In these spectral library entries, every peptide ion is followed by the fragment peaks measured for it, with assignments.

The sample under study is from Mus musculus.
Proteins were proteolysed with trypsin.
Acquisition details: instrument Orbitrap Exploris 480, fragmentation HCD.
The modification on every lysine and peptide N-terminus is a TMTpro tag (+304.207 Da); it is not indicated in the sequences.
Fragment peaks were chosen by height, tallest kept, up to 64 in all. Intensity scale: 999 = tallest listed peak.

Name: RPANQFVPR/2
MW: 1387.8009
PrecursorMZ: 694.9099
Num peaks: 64
112.09 101 imm(R-NH3)
115.09 56
120.08 62 imm(F)
140.08 55
158.09 49 y1-NH3
175.12 182 y1
212.14 76
230.17 80
233.18 48
255.15 257 y2-NH3
272.17 255 y2
283.14 37 int PAN
305.21 65 whole tag
371.24 39 y3
388.29 40
411.20 49 int PANQ
419.29 164
422.26 56
427.75 63 b5-NH3++
436.26 147 b5++
444.29 106
451.32 36
461.32 190 b1
495.80 283
509.79 361 b6++
518.31 34 y4
539.37 35
545.33 157
548.38 148
558.27 60 int PANQF
559.33 251 b7++
599.39 99
616.86 48
647.41 78
657.34 53 int PANQFV
664.89 50
673.90 109
685.90 50 precursor-H2O++
686.40 999 precursor-NH3++
726.43 35 b4-NH3
743.39 48 y6-NH3
840.53 58
843.52 35 a5
854.49 56 b5-NH3
871.51 51 b5
928.50 692 y8
990.59 128 a6
1001.55 51 b6-NH3
1018.58 115 b6
1089.65 375 a7
1100.62 48 b7-NH3
1117.65 180 b7
1167.64 35
1168.64 36
1185.66 37
1209.65 83
1210.65 236
1214.65 87
1216.67 128
1217.67 138
1227.68 60
1228.68 74
1232.71 105
1234.70 52
Confidence: near certain, 99%

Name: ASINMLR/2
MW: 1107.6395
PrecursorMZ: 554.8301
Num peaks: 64
104.05 140 imm(M)
110.07 30
112.09 83 imm(R-NH3)
115.09 18
116.07 57
156.11 68
158.09 135 y1-NH3
175.12 877 y1
201.12 27
217.14 94
218.10 32
228.14 23
230.17 73
232.18 19
233.18 22
245.13 54
246.09 86
271.18 151 y2-NH3
288.20 102 y2
302.82 38
305.22 71 whole tag
315.17 173 int SIN
348.26 24 a1
359.18 120 int INM
376.25 81 b1
387.24 19
402.22 90 y3-NH3
419.24 58 y3
446.21 82 int SINM
463.29 278 b2
499.24 53
516.26 182 y4-NH3
533.29 103 y4
548.37 73 a3
559.29 19
576.37 231 b3
646.37 30 y5
662.42 20 a4
690.41 618 b4
716.43 89
733.41 74 y6
793.46 77 a5
804.44 67
821.46 209 b5
861.46 29
876.48 56
879.49 95
891.49 20
929.50 58
930.49 184
931.49 191
933.50 28
934.50 66
935.50 116
936.51 157
946.52 335
947.52 999
951.53 500
953.53 865
975.51 74
978.52 21
979.52 27
981.53 29
982.53 43
Confidence: near certain, 99%

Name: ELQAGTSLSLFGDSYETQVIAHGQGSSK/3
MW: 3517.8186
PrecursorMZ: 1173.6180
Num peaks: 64
110.07 405 imm(H)
120.08 117 imm(F)
136.08 138 imm(Y)
175.12 268
230.11 94 int TQ
230.17 371
233.18 206
305.22 330 whole tag
348.26 124
376.25 197
388.29 133
418.30 135
420.24 128
434.26 454 b1
451.32 759 y1
463.28 110
478.26 143
487.27 131
502.78 207 y7++
505.30 240
538.30 102 y8++
538.35 142 y2
547.34 267 b2
548.38 179
563.28 380
564.41 136
587.33 98
596.33 92
618.38 142
625.39 98 y3
647.41 93 a3
675.40 527 b3
682.41 341 y4
732.42 152
746.44 384 b4
793.44 87 y5-NH3
803.46 189 b5
810.47 146 y5
858.23 86
858.73 108
866.49 128
867.49 999 y6
904.51 285 b6
936.52 96
973.53 126 b7-H2O
991.54 182 b7
1004.55 503 y7
1007.55 131
1075.59 500 y8
1086.62 106 b8-H2O
1104.63 241 b8
1164.59 130 y19++
1188.67 225 y9
1191.66 225 b9
1225.56 96
1286.74 195 b10-H2O
1304.75 123 b10
1451.81 150 b11
1466.70 104
1727.81 94
1840.89 87
2184.04 93
2185.03 146
2189.05 121
Confidence: near certain, 99%

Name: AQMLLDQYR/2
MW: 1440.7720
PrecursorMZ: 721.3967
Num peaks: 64
101.07 34 imm(Q)
104.05 27 imm(M)
110.07 34
112.09 51 imm(R-NH3)
115.09 27
116.07 39
136.08 102 imm(Y)
158.09 121 y1-NH3
175.12 324 y1
206.09 31
229.12 23 int LD
230.17 71
244.09 37 int DQ
245.13 24 int ML
247.11 31
260.11 38 int QM
264.14 25
305.22 78 whole tag
321.16 92 y2-NH3
331.14 21
338.18 81 y2
342.20 28 int LLD
348.26 50 a1
356.16 28
357.18 27 int LDQ
373.19 44 int QML
374.72 25
376.25 116 b1
431.21 82
432.19 35
448.23 104 y3-H2O
449.22 85 y3-NH3
451.32 22
466.24 999 y3
504.31 186 b2
564.24 52 y4-NH3
581.27 82 y4
601.30 22
607.36 38 a3
635.35 258 b3
694.35 51 y5
748.44 185 b4
807.44 54 y6
861.52 32 b5
938.48 58 y7
976.55 116 b6
1049.52 23 y8-NH3
1066.54 56 y8
1137.58 55
1209.61 21
1212.62 49
1262.63 30
1263.62 60
1266.64 29
1267.63 56
1268.64 57
1269.64 67
1279.65 121
1280.65 322
1281.65 341
1284.66 263
1285.66 313
1286.67 387
1313.66 26
Confidence: near certain, 99%

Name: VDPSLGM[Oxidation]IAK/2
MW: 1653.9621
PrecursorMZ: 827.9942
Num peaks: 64
110.07 85
120.08 38
175.12 55
230.17 164
232.18 70
233.18 130
305.22 241 whole tag
369.19 44
376.29 181 a1
388.29 72
404.28 281 b1
406.26 166
411.23 33
435.20 34
438.24 37
451.32 385 y1
477.34 45
487.32 42
505.33 167 y2-NH3
517.37 33
518.31 62
519.31 999 b2
522.36 276 y2
538.36 56
635.44 135 y3
639.40 78
675.40 30 a4
703.40 110 b4
718.48 69 y4-CH4SO
738.47 31
767.96 52
775.50 204 y5-CH4SO
788.49 63 a5
795.99 320 precursor-CH4SO++
816.48 97 b5
839.50 47 y5
843.51 28
873.50 89 b6
888.59 70 y6-CH4SO
911.54 47
912.54 74
914.55 29
915.55 37
916.55 43
956.54 93 b7-CH4SO
975.62 46 y7-CH4SO
1015.62 77
1020.54 44 b7
1054.66 32
1069.62 54 b8-CH4SO
1071.67 47
1072.67 511 y8-CH4SO
1136.67 120 y8
1140.66 48 b9-CH4SO
1148.69 33
1149.69 79
1187.70 89 y9-CH4SO
1428.85 52
1429.84 121
1430.84 150
1435.86 60
1492.88 29
1493.86 32
1494.84 31
Confidence: near certain, 99%

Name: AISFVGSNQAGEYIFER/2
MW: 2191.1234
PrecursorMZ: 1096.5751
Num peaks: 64
110.07 136
112.09 72 imm(R-NH3)
116.07 55
120.08 137 imm(F)
136.08 155 imm(Y)
158.09 60 y1-NH3
175.12 497 y1
229.12 42
230.17 267
232.18 45
233.18 82
243.11 40 int NQ
249.12 40 int FE-CO
258.11 41 int AGE
277.12 67 int FE
287.14 54 y2-NH3
303.18 68
304.16 39 y2
305.22 302 whole tag
348.26 307 a1
350.14 50 int GEY
376.25 999 b1
388.29 73
418.30 61
434.21 122 y3-NH3
451.23 141 y3
451.32 234
461.34 104 a2
489.34 423 b2
548.38 77 a3
558.36 86 b3-H2O
564.32 91 y4
564.41 104
576.37 323 b3
604.84 56
640.36 48
695.44 137 a4
705.43 125 b4-H2O
723.44 282 b4
727.38 288 y5
794.51 60 a5
822.51 240 b5
879.53 80 b6
913.45 114 y7
966.56 48 b7
984.48 122 y8
1080.61 54 b8
1112.54 65 y9
1209.56 48 y10-NH3
1226.58 58 y10
1313.62 65 y11
1370.64 312 y12
1469.71 145 y13
1616.78 88 y14
1703.81 188 y15
1816.89 97 y16
1887.93 44
1962.97 39
2013.98 43
2031.00 114
2032.00 203
2035.01 132
2036.01 191
2037.02 261
Confidence: near certain, 99%